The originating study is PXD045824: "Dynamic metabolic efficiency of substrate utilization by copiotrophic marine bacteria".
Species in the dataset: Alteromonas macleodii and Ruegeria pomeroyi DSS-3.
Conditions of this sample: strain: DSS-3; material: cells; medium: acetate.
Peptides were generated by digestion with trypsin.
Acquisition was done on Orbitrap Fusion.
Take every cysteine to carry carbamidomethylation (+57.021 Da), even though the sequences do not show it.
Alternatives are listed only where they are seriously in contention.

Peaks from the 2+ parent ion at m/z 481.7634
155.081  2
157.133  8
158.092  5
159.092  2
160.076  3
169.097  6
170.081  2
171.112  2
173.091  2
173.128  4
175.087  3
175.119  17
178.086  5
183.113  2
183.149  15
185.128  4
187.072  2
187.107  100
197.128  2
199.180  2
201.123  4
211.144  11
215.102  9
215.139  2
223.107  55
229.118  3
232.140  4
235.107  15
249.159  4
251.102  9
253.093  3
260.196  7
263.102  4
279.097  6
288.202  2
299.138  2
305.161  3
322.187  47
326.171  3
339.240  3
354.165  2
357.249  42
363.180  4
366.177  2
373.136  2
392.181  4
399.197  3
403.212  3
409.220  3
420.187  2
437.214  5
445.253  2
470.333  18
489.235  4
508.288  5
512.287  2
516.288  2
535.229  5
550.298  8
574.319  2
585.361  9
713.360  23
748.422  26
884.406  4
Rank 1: DVYDLPIK (prob. 0.99)
Protein: Transporter, AcrB/AcrD/AcrF family (SPO2332, Q5LR00); Organism: Ruegeria pomeroyi; Residues whose order the peaks leave open: D1-V2, I7-K8
Assignments: 187.107 (a2); 215.102 (b2); 260.196 (y2); 326.171 (DLP internal); 339.240 (y3-18); 357.249 (y3); 392.181 (YDL internal); 470.333 (y4); 489.235 (YDLP internal); 585.361 (y5); 748.422 (y6)